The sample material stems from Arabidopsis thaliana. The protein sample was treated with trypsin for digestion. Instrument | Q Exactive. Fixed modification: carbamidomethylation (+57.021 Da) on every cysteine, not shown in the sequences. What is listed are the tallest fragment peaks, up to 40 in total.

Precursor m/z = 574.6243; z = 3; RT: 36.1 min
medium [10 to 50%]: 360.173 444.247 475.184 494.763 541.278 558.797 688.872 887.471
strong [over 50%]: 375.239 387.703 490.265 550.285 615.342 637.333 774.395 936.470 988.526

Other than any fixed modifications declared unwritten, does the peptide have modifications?
Yes. What should be reported: deamidation on N11.

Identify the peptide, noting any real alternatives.
ESEFLQTLHFN[Deamidated]SLR
Est. probability: 0.99

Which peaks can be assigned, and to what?
ion	m/z
y9-NH3^2+	550.285
y5	637.333
y6	774.395
y10^2+	615.342
y8	988.526
y6^2+	387.703
y4	490.265
y3	375.239
y7	887.471
y11^2+	688.872
y8^2+	494.763
y9^2+	558.797
y7^2+	444.247
b4-H2O	475.184

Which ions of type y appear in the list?
y3, y4, y5, y6, y7, y8, y9, y10 and y11.

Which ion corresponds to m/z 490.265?
The ion y4 accounts for m/z 490.265: the last 4 residues (NSLR), charge 1+.

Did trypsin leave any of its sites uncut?
No missed sites.